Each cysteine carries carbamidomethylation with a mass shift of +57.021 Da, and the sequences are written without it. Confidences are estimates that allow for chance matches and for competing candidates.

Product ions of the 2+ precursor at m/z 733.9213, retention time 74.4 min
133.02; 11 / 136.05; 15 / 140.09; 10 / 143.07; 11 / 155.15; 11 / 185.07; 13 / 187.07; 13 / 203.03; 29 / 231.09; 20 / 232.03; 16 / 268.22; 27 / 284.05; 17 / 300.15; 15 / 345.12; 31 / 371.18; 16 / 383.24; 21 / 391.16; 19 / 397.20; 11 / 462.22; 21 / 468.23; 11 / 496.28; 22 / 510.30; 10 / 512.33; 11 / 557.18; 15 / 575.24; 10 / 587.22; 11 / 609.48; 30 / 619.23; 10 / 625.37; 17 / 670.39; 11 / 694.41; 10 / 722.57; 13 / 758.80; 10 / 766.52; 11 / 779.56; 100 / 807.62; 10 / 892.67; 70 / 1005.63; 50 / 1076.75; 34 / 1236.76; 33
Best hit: TECALLGLLLDLK(+8.01)
Conf.: almost certain
Modifications: a heavy SILAC label on K13
Chemical formula: C59[13C]6H115N13[15N]2O20S
Bonds covered: 11 of 12
Protein: Plasma membrane calcium-transporting ATPase 1 (ATP2B1, P20020)
Location: 545-557
Species: Homo sapiens
Residues the ladder does not order: T1-E2
Interpreted peaks:
133.02; 11 ? / 136.05; 15 ? / 140.09; 10 ? / 143.07; 11 ? / 155.15; 11 y1 / 185.07; 13 ? / 187.07; 13 ? / 203.03; 29 a2 / 231.09; 20 b2 / 232.03; 16 ? / 268.22; 27 y2 / 284.05; 17 ? / 300.15; 15 ? / 345.12; 31 ? / 371.18; 16 ? / 383.24; 21 y3 / 391.16; 19 b3 / 397.20; 11 ? / 462.22; 21 b4 / 468.23; 11 ? / 496.28; 22 y4 / 510.30; 10 ? / 512.33; 11 ? / 557.18; 15 b5-H2O / 575.24; 10 b5 / 587.22; 11 ? / 609.48; 30 y5 / 619.23; 10 y11^2+ / 625.37; 17 ? / 670.39; 11 b6-H2O / 694.41; 10 ? / 722.57; 13 y6 / 758.80; 10 ? / 766.52; 11 ? / 779.56; 100 y7 / 807.62; 10 ? / 892.67; 70 y8 / 1005.63; 50 y9 / 1076.75; 34 y10 / 1236.76; 33 y11

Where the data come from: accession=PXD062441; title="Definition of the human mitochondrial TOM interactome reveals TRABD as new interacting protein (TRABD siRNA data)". The biological source of the sample is Homo sapiens. Recorded for this sample: strain: HEK293 Flp-In T-REx; material: whole cell lysate; medium: SILAC DMEM high glucose with 10% dialyzed FBS; time: 72 h after siRNA transfection; silac mix: TRABD siRNA versus non-targeting siRNA. The protease used was trypsin. Fragmentation by HCD; spectra measured on Orbitrap Ascend. Fragment tolerance: 0.5 m/z.